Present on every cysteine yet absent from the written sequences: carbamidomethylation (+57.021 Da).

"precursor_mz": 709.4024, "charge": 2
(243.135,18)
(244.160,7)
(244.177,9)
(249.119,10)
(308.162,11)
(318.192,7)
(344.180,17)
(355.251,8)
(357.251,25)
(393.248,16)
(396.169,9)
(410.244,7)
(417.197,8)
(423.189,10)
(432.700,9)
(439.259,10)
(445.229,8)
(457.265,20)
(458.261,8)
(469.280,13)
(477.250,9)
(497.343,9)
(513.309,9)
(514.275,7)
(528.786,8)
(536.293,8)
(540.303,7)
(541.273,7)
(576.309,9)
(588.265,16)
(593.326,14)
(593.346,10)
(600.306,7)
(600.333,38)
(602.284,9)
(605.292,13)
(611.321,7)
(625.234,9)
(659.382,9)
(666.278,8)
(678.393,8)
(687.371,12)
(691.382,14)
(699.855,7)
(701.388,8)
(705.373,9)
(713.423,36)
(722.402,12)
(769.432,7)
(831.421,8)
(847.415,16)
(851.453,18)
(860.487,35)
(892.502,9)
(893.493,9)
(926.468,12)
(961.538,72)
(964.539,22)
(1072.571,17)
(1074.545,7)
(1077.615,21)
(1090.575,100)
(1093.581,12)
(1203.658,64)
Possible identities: no confident match
Neutral mass: 1416.790 Da

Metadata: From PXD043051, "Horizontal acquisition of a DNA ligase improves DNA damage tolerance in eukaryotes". Source species: Adineta vaga. Recorded for this sample: material: whole animal soluble protein extract. The protein sample was treated with trypsin for digestion. Spectra were acquired on timsTOF Pro.